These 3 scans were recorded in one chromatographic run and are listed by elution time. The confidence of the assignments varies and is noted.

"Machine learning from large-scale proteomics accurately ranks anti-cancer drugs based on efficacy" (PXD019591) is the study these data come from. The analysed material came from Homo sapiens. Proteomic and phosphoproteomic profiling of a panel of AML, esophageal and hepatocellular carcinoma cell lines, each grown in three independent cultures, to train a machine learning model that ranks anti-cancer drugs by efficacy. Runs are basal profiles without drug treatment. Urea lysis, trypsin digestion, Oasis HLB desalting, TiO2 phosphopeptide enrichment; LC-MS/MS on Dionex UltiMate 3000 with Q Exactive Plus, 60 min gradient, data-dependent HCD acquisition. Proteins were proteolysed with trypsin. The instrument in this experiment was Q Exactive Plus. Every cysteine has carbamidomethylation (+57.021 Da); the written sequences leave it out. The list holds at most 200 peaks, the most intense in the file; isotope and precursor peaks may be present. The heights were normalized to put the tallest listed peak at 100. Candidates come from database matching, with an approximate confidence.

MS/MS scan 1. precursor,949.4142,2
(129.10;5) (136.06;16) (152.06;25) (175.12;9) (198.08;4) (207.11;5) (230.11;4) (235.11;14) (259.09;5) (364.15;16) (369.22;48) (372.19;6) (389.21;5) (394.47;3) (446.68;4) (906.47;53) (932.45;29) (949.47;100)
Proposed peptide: SFEVEEVET[+79.9663]PNSTPPR
Conf.: 65%
Lower-ranked matches: SFEVEEVETPNST[+79.9663]PPR (15%); SFEVEEVETPNS[+79.9663]TPPR (5%)
Protein: Septin-9 (SEPTIN9, Q9UHD8) | Organism: Homo sapiens
Peaks accounted for for the first candidate: 175.12 is y1 | 369.22 is y3 | 235.11 is b2 | 364.15 is b3 | 207.11 is a2

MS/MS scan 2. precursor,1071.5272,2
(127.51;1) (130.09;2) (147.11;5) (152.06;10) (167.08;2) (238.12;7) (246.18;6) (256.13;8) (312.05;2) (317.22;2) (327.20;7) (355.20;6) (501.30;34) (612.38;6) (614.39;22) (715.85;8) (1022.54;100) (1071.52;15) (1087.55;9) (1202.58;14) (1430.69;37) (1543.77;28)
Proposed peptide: TLQRLSS[+79.9663]GFDDIDLPSAVK
Conf.: 40%
Lower-ranked matches: TLQRLS[+79.9663]SGFDDIDLPSAVK (40%); T[+79.9663]LQRLSSGFDDIDLPSAVK (10%)
Protein: Plakophilin-3 (PKP3, Q9Y446) | Organism: Homo sapiens
Peaks accounted for for the first candidate: 147.11 is y1 | 246.18 is y2 | 317.22 is y3 | 501.30 is y5 | 614.39 is y6 | 612.38 is b5 | 130.09 is y1-17 | 1087.55 is b10-98 | 1202.58 is b11-98 | 1430.69 is b13-98 | 715.85 is b13-98^2 | 1543.77 is b14-98 | 1022.54 is p-98^2 | 1071.52 is p^2 | 238.12 is int. PSA-18 | 256.13 is int. PSA | 355.20 is int. PSAV

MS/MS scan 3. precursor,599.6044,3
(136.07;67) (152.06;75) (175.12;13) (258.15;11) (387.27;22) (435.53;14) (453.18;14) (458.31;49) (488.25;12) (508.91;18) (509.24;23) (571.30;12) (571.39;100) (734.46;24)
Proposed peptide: RTS[+79.9663]S[+79.9663]EDNLYLAVLR
Conf.: 70%
Lower-ranked matches: RT[+79.9663]S[+79.9663]SEDNLYLAVLR (5%); RT[+79.9663]SS[+79.9663]EDNLYLAVLR (5%); something else (20%)
Protein: Isoform 4 of Plectin (PLEC, Q15149-4) | Organism: Homo sapiens
Peaks accounted for for the first candidate: 175.12 is y1 | 387.27 is y3 | 458.31 is y4 | 571.39 is y5 | 734.46 is y6 | 258.15 is b2